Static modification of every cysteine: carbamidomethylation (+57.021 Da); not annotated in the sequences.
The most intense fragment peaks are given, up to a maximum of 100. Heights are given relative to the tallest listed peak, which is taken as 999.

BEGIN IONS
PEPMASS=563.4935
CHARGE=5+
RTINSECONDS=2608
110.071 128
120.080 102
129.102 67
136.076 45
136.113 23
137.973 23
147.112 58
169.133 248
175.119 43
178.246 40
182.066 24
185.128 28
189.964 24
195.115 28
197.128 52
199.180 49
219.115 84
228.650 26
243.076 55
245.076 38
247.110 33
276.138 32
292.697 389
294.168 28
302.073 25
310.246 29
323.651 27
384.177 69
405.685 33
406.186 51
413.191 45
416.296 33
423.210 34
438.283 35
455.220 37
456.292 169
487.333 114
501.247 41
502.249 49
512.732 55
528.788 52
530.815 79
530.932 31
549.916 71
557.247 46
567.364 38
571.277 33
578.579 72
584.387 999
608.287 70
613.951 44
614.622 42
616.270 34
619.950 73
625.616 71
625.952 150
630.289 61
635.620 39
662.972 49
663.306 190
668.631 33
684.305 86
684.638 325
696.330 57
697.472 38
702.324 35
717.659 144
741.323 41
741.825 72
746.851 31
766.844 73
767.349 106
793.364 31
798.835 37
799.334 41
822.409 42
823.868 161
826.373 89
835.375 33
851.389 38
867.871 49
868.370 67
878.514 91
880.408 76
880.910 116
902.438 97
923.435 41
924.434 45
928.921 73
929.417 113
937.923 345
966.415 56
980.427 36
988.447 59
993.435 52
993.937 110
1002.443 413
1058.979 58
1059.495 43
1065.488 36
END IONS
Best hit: RHEQGW[Oxidation]VDELHENLDELIPAIRK - probable, 90%
Theoretical neutral mass: 2812.4256 Da | Precursor mass error: +1.9 ppm | Intensity explained: 52% | Bond coverage: 18 of 22 | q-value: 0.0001 | From protein: Urocanate hydratase (hutU, A0A2A6EE48) | Observed mass: 2812.431 Da | Order not fixed by the main ion series: R1-H2, E9-H11, I21-R22
Fragment ions: 110.071 [immonium H], 129.102 [y1-H2O+], 147.112 [y1+], 185.128 [internal AI], 245.076 [internal DE], 276.138 [b4++], 292.697 [y5++], 294.168 [b2+], 405.685 [b6++], 406.186 [b3-NH3+], 416.296 [y3+], 423.210 [b3+], 438.283 [internal PAIR], 455.220 [b7++], 487.333 [y4+], 512.732 [b8++], 567.364 [y5-NH3+], 584.387 [y5+], 608.287 [b5+], 625.616 [b15+++], 625.952 [b15+++ 13C], 668.631 [b16+++], 697.472 [y6+], 702.324 [b11++], 766.844 [b12++], 767.349 [b12++ 13C], 823.868 [b13++], 880.408 [b14++], 880.910 [b14++ 13C], 928.921 [b15-H2O++], 929.417 [b15-NH3++], 937.923 [b15++], 993.435 [b16-H2O++], 993.937 [b16-NH3++], 1002.443 [b16++], 1058.979 [b17++]

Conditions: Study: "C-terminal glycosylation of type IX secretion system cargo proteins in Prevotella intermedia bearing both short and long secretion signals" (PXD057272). Source species: Prevotella intermedia ATCC 25611 = DSM 20706. Experimental condition: strain: ATCC 25611; medium: brain-heart infusion and tryptic soy broth with hemin, vitamin K and cysteine; time: 24 h growth. Digestion of the proteins employed trypsin. Mass spectrometer used: Orbitrap Fusion Lumos.